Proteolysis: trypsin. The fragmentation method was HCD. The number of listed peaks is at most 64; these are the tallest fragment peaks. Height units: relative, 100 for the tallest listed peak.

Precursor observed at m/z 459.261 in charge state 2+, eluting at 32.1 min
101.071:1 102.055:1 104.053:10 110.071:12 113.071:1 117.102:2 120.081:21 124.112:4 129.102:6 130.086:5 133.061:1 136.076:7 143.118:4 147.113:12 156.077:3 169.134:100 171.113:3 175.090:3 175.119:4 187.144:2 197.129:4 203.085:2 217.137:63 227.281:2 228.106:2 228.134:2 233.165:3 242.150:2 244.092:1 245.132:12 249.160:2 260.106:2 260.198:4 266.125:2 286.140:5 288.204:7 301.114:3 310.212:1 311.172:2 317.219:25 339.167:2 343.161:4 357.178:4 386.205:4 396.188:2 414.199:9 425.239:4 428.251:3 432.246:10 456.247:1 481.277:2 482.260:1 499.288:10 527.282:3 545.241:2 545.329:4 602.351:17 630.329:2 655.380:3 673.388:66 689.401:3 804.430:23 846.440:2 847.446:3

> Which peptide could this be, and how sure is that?
LMAGLDGIK
Estimated confidence: confident, 99%
Competing matches: none close

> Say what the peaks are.
y1 at 147.113; y2 at 260.198; y3 at 317.219; y4 at 432.246; y5 at 545.329; y6 at 602.351; y7 at 673.388; y8 at 804.430; b2 at 245.132; y1-H2O at 129.102; y1-NH3 at 130.086; y7-H2O at 655.380; a2 at 217.137; GL-CO internal at 143.118; GL internal at 171.113; MA-CO internal at 175.090; MA internal at 203.085; AGL internal at 242.150; MAG internal at 260.106; GLD internal at 286.140; GLDG internal at 343.161; AGLD internal at 357.178; Imm-M at 104.053

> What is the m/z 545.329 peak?
m/z 545.329 is due to y5, that is, the last 5 residues (LDGIK), charge 1+.

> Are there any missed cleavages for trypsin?
None present.